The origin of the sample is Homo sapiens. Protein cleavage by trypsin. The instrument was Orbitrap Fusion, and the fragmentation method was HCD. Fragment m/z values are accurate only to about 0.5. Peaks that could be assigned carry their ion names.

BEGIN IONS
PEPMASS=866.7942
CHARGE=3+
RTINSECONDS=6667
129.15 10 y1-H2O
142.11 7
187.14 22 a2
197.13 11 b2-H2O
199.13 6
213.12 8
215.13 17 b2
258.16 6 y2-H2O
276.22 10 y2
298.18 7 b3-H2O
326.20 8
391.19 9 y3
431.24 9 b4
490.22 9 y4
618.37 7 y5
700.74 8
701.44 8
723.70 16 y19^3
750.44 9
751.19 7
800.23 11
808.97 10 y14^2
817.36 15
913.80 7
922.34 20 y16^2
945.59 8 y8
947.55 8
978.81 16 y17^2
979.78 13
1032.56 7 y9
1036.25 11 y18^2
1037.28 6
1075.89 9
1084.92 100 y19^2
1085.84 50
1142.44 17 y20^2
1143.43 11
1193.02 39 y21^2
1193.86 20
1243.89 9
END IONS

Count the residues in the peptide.
It has 23 residues.

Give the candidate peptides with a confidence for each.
{"LTTDPDLILEVLRSSPMVQVDEK": "99%"}

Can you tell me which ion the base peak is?
mz=1084.92; ion=y19^2; description=the last 19 residues (PDLILEVLRSSPMVQVDEK), charge 2+